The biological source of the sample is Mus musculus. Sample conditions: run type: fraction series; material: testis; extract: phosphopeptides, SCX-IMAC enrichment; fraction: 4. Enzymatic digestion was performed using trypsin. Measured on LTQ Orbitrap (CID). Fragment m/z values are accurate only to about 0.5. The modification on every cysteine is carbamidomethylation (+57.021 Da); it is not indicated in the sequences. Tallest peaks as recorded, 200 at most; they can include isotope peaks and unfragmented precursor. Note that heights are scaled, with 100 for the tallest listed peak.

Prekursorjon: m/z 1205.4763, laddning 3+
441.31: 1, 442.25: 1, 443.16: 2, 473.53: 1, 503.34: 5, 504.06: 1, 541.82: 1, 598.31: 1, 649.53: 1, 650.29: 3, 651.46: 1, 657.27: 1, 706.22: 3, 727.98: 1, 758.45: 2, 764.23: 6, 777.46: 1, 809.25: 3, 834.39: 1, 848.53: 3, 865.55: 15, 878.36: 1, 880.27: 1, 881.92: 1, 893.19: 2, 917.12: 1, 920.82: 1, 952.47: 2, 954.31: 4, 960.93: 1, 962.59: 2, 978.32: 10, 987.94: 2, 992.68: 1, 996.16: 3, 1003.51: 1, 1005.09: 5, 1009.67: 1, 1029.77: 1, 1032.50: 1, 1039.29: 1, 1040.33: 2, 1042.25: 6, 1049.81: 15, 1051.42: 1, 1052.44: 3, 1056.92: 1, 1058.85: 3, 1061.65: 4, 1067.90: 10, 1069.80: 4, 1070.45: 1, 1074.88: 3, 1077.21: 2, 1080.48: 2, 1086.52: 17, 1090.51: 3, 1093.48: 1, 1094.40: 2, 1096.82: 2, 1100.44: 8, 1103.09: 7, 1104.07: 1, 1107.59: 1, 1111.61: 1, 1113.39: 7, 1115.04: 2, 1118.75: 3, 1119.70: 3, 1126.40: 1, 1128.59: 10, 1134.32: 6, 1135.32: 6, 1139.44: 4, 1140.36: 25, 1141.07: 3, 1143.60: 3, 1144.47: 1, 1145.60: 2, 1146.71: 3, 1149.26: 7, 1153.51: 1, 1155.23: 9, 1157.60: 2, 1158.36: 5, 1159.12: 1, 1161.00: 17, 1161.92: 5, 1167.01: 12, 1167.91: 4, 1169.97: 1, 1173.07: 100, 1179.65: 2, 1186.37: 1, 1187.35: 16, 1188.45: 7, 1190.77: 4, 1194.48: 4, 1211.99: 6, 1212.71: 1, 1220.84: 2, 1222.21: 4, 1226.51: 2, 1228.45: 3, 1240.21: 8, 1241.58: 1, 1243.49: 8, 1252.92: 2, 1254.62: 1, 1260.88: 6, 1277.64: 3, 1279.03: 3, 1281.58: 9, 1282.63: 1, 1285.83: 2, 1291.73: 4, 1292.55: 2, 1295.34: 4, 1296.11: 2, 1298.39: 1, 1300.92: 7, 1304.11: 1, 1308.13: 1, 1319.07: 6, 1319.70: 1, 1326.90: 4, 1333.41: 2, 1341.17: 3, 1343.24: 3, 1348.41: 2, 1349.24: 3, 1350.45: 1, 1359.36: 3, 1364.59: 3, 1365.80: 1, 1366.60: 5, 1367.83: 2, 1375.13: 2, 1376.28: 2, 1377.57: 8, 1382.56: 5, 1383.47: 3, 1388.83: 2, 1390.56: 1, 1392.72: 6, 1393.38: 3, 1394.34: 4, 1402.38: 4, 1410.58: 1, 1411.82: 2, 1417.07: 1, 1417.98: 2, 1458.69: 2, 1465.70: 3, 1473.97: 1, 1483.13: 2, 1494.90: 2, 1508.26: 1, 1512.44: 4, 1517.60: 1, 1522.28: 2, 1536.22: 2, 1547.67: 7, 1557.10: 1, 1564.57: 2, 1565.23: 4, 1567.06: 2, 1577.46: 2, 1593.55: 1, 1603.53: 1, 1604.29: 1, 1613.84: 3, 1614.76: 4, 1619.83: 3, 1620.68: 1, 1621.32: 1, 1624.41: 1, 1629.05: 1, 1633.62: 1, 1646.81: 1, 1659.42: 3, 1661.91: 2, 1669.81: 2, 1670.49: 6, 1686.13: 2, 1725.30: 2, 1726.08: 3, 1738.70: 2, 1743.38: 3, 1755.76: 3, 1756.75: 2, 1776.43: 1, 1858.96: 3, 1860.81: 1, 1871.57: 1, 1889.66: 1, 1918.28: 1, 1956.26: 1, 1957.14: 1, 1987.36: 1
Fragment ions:
650.29: y5+
764.23: y6+ +N
865.55: y7+ +T
978.32: y8+ +I
1194.48: y10+ +TD
1281.58: y11+ +S
1755.76: y15+
1086.52: y28+++
1577.46: b14+
1052.44: b18++
1167.01: b20++ +ET
1319.07: b23++ +STD
1364.59: y12-H2O+
1067.90: b19-H3PO4++
1173.07: prec-H3PO4+++
651.46: y5+ 13C
1282.63: y11+ 13C
1756.75: y15+ 13C
Top hit: EQTGQMADHLEGLS(+79.97)S(+79.97)DDEETSTDITNFNLEK
Estimated probability: 0.30
Alternative assignments: EQT(+79.97)GQMADHLEGLS(+79.97)SDDEETSTDITNFNLEK (confidence 0.30); EQT(+79.97)GQMADHLEGLSS(+79.97)DDEETSTDITNFNLEK (confidence 0.25)
Too few site-determining ions to place the modification firmly.
Source protein: PAX3- and PAX7-binding protein 1 (Paxbp1, P58501)
Position in protein: 546-576
Taxon: Mus musculus
Neutral mass: 3613.407 Da